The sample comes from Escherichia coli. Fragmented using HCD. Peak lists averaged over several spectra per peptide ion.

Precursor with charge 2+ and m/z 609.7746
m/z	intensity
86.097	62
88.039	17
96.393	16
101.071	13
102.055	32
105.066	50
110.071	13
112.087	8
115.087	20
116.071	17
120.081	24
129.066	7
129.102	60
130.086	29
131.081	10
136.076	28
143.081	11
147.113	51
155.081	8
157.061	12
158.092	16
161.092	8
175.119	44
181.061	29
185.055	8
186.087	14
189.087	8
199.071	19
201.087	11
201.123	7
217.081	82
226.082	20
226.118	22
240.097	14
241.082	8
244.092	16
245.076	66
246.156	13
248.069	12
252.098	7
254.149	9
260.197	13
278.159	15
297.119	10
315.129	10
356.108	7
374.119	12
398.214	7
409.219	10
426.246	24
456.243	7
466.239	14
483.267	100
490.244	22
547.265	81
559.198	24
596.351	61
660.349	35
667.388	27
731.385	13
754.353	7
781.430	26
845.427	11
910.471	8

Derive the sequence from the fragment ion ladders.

Neutral precursor mass: 1217.535 Da, from m/z 609.7746 at charge 2+.

The y ions, taken from the C-terminus, build up from water plus a proton (19.018):
y1 175.119: +156.101 = R
y2 246.156: +71.037 = A
y4 490.244: +244.088 = possibly D + E, or M(+15.99) + P
y5 547.265: +57.021 = G
y6 660.349: +113.084 = L/I
y7 731.385: +71.036 = A
y8 845.427: +114.042 = N
Step from the final y ion to the whole peptide (MH+): 373.11 = a gap, not read here

b ions read from the N-terminal end; the starting point is a proton (1.007):
b2 245.076: +244.069 = possibly D + E, or M(+15.99) + P
b3 374.119: +129.043 = E
b5 559.198: +185.079 = possibly A + N, or G + Q

Putting the steps together: [244.069]ENALG[244.088]AR. This is not a full sequence. L = Leu or Ile.

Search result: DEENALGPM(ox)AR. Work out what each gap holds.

244.069 = DE (calculated 244.070)
244.088 = PM(ox) (calculated 244.088)
Peptide mass: 1217.535 Da (calculated).

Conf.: near certain, 99%
Peaks accounted for:
ion	m/z
immonium L/I	86.097
a1	88.039
immonium E	102.055
immonium R-NH3	112.087
y1-NH3	158.092
y1	175.119
a2	217.081
b2	245.076
y2	246.156
int. ENA-H2O	297.119
int. ENA	315.129
b3-H2O	356.108
b3	374.119
y4-CH4SO	426.246
y5-CH4SO	483.267
y4	490.244
y5	547.265
b5	559.198
y6-CH4SO	596.351
y6	660.349
y7-CH4SO	667.388
y7	731.385
y8-CH4SO	781.430
y8	845.427
y9-CH4SO	910.471